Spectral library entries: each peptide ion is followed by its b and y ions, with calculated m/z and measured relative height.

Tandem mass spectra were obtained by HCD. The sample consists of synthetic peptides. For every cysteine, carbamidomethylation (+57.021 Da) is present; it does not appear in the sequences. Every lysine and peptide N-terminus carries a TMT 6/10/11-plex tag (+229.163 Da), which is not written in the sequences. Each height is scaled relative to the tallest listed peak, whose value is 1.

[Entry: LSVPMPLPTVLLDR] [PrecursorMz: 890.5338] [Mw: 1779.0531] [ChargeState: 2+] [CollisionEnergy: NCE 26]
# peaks
m/z:175.119 ab:0.240 assignment:y1
m/z:343.254 ab:0.210 assignment:b1
m/z:430.286 ab:0.190 assignment:b2
m/z:516.314 ab:0.010 assignment:y4
m/z:529.355 ab:0.910 assignment:b3
m/z:626.360 ab:0.010 assignment:y11 2+
m/z:675.894 ab:0.010 assignment:y12 2+
m/z:757.448 ab:0.110 assignment:b5
m/z:813.483 ab:0.050 assignment:y7
m/z:967.585 ab:0.070 assignment:b7
m/z:1023.620 ab:0.110 assignment:y9
m/z:1154.660 ab:0.020 assignment:y10
m/z:1165.685 ab:0.010 assignment:b9
m/z:1251.713 ab:1.000 assignment:y11
m/z:1264.754 ab:0.020 assignment:b10
m/z:1350.781 ab:0.070 assignment:y12
m/z:1437.813 ab:0.160 assignment:y13
m/z:1605.949 ab:0.150 assignment:b13
$$$$

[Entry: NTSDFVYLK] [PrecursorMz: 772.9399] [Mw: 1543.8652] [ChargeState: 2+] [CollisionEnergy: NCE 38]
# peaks
m/z:344.213 ab:0.410 assignment:b1
m/z:376.276 ab:0.750 assignment:y1
m/z:445.261 ab:0.210 assignment:b2
m/z:489.360 ab:0.400 assignment:y2
m/z:532.293 ab:0.100 assignment:b3
m/z:647.320 ab:1.000 assignment:b4
m/z:652.423 ab:0.550 assignment:y3
m/z:751.492 ab:0.140 assignment:y4
m/z:794.388 ab:0.500 assignment:b5
m/z:893.457 ab:0.420 assignment:b6
m/z:898.560 ab:0.280 assignment:y5
m/z:1013.587 ab:0.060 assignment:y6
m/z:1056.520 ab:0.250 assignment:b7
m/z:1100.619 ab:0.080 assignment:y7
m/z:1169.604 ab:0.110 assignment:b8
m/z:1201.667 ab:0.070 assignment:y8
$$$$

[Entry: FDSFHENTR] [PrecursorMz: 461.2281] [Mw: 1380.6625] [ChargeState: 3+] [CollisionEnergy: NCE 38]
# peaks
m/z:175.119 ab:0.310 assignment:y1
m/z:276.167 ab:0.110 assignment:y2
m/z:328.659 ab:0.310 assignment:y5 2+
m/z:390.210 ab:0.460 assignment:y3
m/z:402.193 ab:0.040 assignment:y6 2+
m/z:432.216 ab:0.210 assignment:b5 2+
m/z:496.737 ab:0.060 assignment:b6 2+
m/z:503.223 ab:0.020 assignment:y8 2+
m/z:519.252 ab:1.000 assignment:y4
m/z:553.759 ab:0.020 assignment:b7 2+
m/z:579.298 ab:0.240 assignment:b3
m/z:656.311 ab:0.280 assignment:y5
m/z:726.366 ab:0.070 assignment:b4
m/z:803.379 ab:0.030 assignment:y6
m/z:863.425 ab:0.020 assignment:b5
$$$$

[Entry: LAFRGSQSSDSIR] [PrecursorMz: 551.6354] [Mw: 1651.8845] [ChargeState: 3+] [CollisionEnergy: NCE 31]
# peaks
m/z:175.119 ab:0.381 assignment:y1
m/z:359.234 ab:0.095 assignment:b4 2+
m/z:375.235 ab:0.524 assignment:y3
m/z:414.291 ab:0.095 assignment:b2
m/z:561.360 ab:0.048 assignment:b3
m/z:577.294 ab:0.095 assignment:y5
m/z:639.836 ab:1.000 assignment:b10 2+
m/z:655.826 ab:0.095 assignment:y12 2+
m/z:664.326 ab:0.143 assignment:y6
m/z:683.352 ab:0.476 assignment:b11 2+
m/z:739.894 ab:0.238 assignment:b12 2+
m/z:936.438 ab:0.095 assignment:y9
$$$$